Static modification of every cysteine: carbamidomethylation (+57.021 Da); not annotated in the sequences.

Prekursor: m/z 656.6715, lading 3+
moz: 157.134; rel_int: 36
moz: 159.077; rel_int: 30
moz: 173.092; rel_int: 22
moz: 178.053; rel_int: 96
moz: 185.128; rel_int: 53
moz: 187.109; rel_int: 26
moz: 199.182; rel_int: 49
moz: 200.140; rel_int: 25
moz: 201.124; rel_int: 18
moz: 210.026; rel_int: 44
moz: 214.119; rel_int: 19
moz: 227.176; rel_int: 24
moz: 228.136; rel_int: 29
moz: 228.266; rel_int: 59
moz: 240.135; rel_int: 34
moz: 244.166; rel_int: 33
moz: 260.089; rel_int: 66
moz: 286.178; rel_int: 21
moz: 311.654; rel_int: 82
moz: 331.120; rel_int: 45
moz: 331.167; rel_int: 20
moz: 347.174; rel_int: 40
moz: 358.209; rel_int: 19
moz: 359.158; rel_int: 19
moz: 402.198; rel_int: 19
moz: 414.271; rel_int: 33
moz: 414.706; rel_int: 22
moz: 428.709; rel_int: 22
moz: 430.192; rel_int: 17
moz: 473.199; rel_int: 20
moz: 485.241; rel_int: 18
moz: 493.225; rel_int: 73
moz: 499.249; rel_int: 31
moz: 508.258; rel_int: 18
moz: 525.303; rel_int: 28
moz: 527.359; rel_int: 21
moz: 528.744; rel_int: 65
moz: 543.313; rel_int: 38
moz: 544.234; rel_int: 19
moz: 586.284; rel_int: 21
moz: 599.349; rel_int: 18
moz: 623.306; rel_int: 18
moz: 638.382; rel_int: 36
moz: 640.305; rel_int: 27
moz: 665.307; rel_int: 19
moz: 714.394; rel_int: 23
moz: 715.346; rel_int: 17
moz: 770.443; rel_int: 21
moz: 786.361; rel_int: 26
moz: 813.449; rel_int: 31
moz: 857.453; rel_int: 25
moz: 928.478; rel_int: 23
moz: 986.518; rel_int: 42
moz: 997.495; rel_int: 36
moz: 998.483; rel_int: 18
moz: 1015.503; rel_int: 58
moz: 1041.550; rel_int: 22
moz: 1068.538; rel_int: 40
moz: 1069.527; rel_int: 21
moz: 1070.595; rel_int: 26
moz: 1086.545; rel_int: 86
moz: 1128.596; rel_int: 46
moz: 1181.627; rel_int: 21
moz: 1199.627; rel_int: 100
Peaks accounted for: [(244.17, "y2"), (311.65, "b5^2+"), (347.17, "b6^2+"), (358.21, "y3"), (428.71, "b7^2+"), (485.24, "b4"), (493.23, "b8^2+"), (528.74, "b9^2+"), (599.35, "y6"), (813.45, "y8")]
Call: M[+15.9949]LLE[-18.0106]HAYEAVVDAGINPK - favoured, 75%; else M[+15.9949]LLEHAYE[-18.0106]AVVDAGINPK - outside chance, 5%; else something else - outside chance, 20%
Observed mass: 1966.993 Da

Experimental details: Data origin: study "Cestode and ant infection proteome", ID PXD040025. Species sampled: Temnothorax nylanderi. Enzyme used for proteolysis: trypsin. Fragmentation was carried out by HCD, with Q Exactive HF as the instrument.